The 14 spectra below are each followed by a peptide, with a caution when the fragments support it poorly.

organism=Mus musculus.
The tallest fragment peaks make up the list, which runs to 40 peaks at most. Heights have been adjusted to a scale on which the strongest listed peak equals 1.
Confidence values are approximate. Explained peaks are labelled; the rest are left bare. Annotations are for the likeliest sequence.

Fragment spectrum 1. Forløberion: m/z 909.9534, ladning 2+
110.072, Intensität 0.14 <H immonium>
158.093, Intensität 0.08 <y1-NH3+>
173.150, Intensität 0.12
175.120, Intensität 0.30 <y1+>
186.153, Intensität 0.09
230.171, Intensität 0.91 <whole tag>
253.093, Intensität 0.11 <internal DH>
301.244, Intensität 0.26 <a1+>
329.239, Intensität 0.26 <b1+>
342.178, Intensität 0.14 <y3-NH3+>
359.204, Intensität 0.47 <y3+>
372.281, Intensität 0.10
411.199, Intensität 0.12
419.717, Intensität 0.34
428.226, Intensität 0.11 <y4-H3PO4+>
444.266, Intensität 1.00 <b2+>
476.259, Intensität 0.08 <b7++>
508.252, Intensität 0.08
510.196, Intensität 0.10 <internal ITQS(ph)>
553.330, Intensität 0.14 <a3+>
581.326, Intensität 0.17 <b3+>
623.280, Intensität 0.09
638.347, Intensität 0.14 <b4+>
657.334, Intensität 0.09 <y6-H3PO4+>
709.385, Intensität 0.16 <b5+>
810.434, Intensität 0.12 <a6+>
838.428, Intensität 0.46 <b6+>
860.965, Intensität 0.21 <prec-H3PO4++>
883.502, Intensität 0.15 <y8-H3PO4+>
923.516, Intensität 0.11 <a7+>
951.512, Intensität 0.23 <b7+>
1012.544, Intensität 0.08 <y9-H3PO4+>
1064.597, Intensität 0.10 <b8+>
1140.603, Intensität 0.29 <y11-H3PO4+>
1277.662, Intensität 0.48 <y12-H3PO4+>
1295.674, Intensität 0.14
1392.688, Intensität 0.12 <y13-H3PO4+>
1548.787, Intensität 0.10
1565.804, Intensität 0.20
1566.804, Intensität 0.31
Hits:
1. (tmt)-VDHGAEIITQS(ph)PSR - confident, 98%
Modifications: a TMT 6/10/11-plex tag on the N-terminus and phosphorylation on S11
Calculated monoisotopic mass: 1817.8876 Da
Matched intensity: 81%

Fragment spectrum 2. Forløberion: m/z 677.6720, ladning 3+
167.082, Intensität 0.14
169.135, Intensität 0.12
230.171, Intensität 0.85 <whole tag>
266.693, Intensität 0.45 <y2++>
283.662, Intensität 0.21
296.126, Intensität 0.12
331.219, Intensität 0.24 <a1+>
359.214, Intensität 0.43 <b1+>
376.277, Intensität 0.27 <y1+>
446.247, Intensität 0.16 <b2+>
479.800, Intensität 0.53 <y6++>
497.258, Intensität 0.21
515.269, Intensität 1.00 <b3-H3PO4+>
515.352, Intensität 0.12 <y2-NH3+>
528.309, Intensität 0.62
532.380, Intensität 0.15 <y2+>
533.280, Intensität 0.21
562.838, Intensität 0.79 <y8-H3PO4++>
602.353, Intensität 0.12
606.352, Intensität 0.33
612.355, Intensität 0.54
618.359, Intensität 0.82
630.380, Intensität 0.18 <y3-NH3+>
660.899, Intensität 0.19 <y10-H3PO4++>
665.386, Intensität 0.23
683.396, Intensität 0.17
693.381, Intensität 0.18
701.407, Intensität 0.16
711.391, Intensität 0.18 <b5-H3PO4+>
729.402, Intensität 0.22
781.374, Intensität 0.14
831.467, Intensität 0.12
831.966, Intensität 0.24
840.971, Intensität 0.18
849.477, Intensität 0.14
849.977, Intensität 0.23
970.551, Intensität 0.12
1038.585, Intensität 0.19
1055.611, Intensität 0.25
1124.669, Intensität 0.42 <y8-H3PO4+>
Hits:
1. (tmt)-ESS(ph)PVPS(ph)PTLDRK(tmt) - confident, 98%
Modifications: a TMT 6/10/11-plex tag on the N-terminus, phosphorylation on S3, phosphorylation on S7 and a TMT 6/10/11-plex tag on K13
Calculated monoisotopic mass: 2029.9892 Da
Matched intensity: 50%

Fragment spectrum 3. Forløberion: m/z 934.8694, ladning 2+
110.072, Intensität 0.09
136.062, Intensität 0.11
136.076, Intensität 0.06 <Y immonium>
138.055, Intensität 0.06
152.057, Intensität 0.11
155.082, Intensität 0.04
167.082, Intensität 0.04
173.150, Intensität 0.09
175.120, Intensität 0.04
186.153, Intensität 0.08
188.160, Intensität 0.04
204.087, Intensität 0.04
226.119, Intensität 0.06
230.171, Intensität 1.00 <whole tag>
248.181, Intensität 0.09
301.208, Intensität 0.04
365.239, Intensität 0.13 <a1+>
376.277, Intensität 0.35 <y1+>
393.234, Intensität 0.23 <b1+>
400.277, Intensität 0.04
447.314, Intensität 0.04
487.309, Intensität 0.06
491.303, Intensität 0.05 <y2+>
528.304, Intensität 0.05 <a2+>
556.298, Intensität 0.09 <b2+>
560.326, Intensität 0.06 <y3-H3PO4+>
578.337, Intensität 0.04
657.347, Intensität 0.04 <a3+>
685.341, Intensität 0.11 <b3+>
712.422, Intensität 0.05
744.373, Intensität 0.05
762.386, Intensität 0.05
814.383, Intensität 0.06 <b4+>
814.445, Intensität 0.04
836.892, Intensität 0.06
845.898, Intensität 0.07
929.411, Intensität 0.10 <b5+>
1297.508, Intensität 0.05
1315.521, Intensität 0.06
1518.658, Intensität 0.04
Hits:
1. (tmt)-YYEEDS(ph)DS(ph)DK(tmt) - confident, 99%
Modifications: a TMT 6/10/11-plex tag on the N-terminus, phosphorylation on S6, phosphorylation on S8 and a TMT 6/10/11-plex tag on K10
Calculated monoisotopic mass: 1867.7208 Da
Matched intensity: 60%

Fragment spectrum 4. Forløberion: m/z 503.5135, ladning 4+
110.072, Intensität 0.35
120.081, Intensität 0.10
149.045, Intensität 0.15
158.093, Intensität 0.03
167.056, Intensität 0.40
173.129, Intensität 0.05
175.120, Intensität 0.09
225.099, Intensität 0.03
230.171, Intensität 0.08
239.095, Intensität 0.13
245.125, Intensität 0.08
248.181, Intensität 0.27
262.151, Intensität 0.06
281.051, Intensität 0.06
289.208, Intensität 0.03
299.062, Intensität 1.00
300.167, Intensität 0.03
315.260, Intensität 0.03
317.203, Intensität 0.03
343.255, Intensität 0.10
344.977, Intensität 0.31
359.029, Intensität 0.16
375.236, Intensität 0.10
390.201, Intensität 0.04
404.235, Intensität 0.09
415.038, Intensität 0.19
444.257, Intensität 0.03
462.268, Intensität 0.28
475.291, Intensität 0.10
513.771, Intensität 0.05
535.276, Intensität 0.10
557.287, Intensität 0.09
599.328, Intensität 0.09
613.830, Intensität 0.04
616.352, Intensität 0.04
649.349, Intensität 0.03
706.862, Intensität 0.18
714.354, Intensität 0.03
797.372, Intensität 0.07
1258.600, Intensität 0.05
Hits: no confident match

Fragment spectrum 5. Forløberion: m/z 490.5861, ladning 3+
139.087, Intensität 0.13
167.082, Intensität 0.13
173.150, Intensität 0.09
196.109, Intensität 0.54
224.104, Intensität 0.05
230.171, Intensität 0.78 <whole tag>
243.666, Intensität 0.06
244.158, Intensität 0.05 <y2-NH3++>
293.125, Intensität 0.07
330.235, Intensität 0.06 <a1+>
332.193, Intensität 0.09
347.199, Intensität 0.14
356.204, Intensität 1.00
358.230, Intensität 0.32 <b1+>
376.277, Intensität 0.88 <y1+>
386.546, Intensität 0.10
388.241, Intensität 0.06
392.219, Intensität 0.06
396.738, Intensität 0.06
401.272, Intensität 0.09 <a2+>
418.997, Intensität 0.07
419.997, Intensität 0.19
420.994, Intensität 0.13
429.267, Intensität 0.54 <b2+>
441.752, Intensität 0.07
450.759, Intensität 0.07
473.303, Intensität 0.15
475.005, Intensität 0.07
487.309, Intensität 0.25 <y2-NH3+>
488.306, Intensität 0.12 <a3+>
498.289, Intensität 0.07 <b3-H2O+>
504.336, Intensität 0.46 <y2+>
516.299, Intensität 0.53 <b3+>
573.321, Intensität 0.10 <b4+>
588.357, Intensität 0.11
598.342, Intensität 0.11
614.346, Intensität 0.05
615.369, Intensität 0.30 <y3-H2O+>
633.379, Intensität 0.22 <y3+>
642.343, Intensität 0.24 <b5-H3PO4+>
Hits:
1. (tmt)-QASGS(ph)PEQK(tmt) - confident, 99%
Modifications: a TMT 6/10/11-plex tag on the N-terminus, phosphorylation on S5 and a TMT 6/10/11-plex tag on K9
Calculated monoisotopic mass: 1468.7329 Da
Matched intensity: 58%

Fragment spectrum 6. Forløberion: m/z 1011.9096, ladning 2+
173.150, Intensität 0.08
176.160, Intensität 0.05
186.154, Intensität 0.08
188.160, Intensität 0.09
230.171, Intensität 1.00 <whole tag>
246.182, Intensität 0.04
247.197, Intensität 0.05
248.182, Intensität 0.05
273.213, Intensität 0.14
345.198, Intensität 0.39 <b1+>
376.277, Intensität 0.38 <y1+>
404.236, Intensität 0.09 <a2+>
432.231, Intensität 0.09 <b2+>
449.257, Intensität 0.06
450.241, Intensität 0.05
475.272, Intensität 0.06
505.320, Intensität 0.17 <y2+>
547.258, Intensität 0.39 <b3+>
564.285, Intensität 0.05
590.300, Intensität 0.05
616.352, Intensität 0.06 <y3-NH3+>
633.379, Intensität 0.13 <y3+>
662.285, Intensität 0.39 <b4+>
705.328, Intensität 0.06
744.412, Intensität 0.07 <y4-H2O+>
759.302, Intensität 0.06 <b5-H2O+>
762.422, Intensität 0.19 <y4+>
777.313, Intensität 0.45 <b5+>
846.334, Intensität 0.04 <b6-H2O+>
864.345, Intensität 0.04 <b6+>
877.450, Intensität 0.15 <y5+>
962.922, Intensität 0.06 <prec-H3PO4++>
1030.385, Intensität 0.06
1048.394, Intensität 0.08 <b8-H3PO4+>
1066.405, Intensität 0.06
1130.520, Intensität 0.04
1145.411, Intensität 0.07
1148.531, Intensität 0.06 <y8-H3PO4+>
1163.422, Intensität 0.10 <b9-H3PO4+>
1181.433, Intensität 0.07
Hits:
1. (tmt)-DSDDDSS(ph)DDEQEK(tmt) - probable, 85%
2. (tmt)-DSDDDS(ph)SDDEQEK(tmt) - unlikely, 15%
Modifications: a TMT 6/10/11-plex tag on the N-terminus, phosphorylation on S7 and a TMT 6/10/11-plex tag on K13
Calculated monoisotopic mass: 2021.7992 Da
Matched intensity: 78%

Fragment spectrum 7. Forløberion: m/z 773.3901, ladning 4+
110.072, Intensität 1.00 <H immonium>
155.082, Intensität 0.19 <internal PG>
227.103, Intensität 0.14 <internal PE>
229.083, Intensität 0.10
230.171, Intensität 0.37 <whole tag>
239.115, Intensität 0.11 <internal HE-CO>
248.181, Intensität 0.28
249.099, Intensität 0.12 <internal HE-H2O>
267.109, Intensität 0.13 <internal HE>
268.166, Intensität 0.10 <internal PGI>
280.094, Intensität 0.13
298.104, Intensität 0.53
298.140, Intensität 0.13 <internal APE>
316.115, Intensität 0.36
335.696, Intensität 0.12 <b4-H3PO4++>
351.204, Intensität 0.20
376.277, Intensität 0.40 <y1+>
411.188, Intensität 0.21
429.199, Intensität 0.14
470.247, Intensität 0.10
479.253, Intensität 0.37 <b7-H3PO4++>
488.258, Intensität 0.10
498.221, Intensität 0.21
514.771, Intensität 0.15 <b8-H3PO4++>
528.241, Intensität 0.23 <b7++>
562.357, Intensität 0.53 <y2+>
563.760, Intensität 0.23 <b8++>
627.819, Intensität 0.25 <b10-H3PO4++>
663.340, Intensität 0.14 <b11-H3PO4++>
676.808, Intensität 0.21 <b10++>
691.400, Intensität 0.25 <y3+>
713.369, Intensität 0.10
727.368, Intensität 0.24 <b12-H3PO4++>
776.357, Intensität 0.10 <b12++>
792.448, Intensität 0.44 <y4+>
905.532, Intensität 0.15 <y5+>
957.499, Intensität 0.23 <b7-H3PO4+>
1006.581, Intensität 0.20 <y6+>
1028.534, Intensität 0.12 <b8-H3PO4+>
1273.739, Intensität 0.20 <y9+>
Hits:
1. (tmt)-RQSS(ph)TADAPEAQHEPGITITEWK(tmt) - likely, 65%
2. (tmt)-RQS(ph)STADAPEAQHEPGITITEWK(tmt) - unlikely, 25%

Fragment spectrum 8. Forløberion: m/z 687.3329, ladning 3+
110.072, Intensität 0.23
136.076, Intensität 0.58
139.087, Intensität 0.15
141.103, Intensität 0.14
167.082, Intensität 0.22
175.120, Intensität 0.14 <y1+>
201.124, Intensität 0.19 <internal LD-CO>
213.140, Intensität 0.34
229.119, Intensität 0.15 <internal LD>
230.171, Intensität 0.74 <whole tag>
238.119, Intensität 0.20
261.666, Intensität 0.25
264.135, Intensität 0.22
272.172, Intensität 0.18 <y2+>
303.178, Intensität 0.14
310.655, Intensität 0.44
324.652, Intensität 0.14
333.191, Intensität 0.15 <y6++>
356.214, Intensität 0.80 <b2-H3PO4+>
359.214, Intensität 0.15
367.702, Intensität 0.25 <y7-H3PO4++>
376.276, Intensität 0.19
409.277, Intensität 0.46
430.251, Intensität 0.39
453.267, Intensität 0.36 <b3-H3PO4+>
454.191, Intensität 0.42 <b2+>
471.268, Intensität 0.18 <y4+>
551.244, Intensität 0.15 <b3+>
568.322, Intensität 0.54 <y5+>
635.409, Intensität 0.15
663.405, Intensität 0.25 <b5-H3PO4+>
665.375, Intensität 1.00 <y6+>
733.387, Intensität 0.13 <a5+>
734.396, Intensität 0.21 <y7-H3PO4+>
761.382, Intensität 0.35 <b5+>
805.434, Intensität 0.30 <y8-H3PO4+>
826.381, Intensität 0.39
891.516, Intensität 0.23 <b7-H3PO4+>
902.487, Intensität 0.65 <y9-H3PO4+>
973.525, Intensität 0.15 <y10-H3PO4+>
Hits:
1. (tmt)-GS(ph)PPLLDAPAS(ph)PPQAPR - confident, 99%
Modifications: a TMT 6/10/11-plex tag on the N-terminus, phosphorylation on S2 and phosphorylation on S11
Calculated monoisotopic mass: 2058.9744 Da
Matched intensity: 61%

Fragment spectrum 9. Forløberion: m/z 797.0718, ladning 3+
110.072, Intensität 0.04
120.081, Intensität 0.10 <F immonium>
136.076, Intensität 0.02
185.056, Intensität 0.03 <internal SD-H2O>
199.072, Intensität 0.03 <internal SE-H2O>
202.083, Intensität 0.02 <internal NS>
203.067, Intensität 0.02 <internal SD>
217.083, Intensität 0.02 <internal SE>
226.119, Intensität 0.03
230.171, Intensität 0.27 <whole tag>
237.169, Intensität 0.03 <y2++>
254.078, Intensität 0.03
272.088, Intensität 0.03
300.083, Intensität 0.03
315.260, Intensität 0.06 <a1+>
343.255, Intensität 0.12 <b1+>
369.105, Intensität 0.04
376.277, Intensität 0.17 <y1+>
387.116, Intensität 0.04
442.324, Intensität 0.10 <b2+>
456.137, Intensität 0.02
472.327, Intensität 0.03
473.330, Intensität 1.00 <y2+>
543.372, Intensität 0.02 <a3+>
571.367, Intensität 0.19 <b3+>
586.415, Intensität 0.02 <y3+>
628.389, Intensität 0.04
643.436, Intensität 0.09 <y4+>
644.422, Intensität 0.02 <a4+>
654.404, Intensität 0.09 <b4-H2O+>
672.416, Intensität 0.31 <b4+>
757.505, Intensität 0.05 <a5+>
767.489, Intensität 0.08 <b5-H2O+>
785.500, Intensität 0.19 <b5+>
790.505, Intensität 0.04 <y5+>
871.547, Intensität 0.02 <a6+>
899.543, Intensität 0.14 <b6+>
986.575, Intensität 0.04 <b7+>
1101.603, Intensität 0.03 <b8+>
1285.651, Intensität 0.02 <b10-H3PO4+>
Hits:
1. (tmt)-IVETINSDS(ph)DSEFGIPK(tmt) - likely, 65%
2. (tmt)-IVETINSDSDS(ph)EFGIPK(tmt) - unlikely, 30%

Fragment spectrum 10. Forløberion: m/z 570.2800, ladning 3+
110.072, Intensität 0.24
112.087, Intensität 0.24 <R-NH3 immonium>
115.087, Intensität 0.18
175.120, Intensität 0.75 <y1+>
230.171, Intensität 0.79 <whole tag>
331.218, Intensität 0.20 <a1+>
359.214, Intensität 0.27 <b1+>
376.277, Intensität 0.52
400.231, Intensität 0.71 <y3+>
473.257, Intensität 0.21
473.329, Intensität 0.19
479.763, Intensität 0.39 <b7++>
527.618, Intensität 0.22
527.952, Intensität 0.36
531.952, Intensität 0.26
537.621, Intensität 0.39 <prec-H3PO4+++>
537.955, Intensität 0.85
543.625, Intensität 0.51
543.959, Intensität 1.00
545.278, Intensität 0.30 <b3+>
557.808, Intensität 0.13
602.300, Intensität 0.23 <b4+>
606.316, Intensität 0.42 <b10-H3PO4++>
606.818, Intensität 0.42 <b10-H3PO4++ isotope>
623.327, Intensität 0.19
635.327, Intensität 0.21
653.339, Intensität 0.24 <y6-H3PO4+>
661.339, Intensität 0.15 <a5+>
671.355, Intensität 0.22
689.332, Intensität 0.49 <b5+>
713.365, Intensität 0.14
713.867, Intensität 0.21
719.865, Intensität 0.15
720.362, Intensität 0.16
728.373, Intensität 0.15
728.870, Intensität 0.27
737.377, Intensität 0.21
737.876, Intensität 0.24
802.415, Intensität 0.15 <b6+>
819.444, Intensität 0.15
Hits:
1. (tmt)-EGEGSLRPSS(ph)PQR - probable, 90%
2. (tmt)-EGEGSLRPS(ph)SPQR - unlikely, 10%
Modifications: a TMT 6/10/11-plex tag on the N-terminus and phosphorylation on S10
Calculated monoisotopic mass: 1707.8144 Da
Matched intensity: 47%

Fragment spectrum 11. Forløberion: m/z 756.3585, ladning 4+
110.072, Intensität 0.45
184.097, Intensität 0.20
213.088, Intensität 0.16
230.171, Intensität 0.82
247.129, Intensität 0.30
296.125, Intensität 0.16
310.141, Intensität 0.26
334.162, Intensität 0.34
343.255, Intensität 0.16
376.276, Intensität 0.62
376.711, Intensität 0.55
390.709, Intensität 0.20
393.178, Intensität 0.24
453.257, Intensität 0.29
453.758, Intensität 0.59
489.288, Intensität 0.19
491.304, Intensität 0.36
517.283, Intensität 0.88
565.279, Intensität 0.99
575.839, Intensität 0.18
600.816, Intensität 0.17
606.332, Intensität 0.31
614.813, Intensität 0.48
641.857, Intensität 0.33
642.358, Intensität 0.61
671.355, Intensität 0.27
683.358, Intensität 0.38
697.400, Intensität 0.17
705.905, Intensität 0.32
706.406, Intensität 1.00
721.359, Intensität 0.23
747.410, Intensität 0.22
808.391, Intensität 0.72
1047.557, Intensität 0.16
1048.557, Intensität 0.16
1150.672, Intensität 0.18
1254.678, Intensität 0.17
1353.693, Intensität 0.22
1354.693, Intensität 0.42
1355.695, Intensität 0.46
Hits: unknown

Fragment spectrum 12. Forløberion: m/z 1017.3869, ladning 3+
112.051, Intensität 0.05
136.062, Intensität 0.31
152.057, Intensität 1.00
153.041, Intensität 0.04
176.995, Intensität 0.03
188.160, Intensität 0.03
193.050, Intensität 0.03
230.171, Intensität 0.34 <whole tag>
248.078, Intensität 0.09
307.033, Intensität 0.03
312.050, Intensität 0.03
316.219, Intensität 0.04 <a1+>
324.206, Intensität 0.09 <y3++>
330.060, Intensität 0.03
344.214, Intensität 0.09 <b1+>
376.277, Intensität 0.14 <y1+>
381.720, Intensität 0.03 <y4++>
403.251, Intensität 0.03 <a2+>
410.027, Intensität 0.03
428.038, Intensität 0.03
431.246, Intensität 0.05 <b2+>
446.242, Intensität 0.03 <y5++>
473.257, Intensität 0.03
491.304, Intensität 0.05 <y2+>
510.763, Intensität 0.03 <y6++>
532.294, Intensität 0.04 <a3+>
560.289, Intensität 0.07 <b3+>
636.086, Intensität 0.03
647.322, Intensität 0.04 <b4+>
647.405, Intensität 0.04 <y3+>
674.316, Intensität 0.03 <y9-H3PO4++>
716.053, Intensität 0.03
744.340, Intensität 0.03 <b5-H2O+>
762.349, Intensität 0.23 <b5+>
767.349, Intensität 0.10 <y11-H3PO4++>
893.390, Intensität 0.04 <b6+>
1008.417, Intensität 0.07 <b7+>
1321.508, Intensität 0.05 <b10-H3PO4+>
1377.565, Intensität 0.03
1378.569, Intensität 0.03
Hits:
1. (tmt)-NSESDMDS(ph)EDGEES(ph)EEEDRDK(tmt) - confident, 99%
Modifications: a TMT 6/10/11-plex tag on the N-terminus, phosphorylation on S8, phosphorylation on S14 and a TMT 6/10/11-plex tag on K21
Calculated monoisotopic mass: 3049.1310 Da
Matched intensity: 47%

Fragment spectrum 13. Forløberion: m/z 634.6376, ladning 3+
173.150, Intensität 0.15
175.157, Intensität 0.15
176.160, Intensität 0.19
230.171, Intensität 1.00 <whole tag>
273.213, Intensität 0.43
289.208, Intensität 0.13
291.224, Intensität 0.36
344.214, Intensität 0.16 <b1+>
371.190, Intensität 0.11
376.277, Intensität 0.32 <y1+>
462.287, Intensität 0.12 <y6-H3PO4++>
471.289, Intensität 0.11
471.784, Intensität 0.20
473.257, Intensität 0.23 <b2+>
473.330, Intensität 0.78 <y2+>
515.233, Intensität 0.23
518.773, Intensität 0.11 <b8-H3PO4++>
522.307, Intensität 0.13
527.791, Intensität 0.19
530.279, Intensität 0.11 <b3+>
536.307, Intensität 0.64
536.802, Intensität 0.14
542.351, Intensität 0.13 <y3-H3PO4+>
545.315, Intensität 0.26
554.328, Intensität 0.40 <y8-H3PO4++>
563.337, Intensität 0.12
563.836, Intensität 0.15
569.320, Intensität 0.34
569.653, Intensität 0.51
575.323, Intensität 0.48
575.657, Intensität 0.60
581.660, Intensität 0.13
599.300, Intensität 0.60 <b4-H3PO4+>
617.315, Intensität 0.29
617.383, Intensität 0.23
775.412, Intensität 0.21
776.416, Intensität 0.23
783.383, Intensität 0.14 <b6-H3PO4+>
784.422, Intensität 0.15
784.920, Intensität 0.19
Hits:
1. (tmt)-NEGS(ph)PSPRQS(ph)PK(tmt) - likely, 70%
2. (tmt)-NEGSPS(ph)PRQS(ph)PK(tmt) - unlikely, 25%

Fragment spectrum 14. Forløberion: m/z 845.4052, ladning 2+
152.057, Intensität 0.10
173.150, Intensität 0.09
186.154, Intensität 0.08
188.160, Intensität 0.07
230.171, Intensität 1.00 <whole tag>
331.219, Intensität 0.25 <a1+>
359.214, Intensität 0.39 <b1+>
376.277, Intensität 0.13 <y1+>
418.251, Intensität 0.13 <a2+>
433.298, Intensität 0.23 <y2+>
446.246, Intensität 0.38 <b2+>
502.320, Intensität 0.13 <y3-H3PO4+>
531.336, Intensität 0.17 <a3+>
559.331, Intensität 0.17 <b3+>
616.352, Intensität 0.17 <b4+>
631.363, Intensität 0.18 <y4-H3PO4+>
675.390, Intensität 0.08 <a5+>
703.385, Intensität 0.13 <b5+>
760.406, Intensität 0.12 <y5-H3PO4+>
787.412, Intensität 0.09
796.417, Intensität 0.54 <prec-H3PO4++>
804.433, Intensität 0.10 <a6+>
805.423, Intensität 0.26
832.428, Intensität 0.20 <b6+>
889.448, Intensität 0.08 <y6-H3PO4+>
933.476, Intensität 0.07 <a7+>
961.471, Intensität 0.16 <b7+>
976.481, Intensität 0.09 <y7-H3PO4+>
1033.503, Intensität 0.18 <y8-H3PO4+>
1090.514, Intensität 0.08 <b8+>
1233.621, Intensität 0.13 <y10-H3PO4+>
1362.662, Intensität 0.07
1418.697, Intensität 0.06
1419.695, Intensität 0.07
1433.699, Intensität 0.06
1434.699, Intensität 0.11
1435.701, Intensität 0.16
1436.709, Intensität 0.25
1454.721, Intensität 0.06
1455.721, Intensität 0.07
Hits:
1. (tmt)-ESLGSEEES(ph)GK(tmt) - confident, 99%
Modifications: a TMT 6/10/11-plex tag on the N-terminus, phosphorylation on S9 and a TMT 6/10/11-plex tag on K11
Calculated monoisotopic mass: 1688.7912 Da
Matched intensity: 77%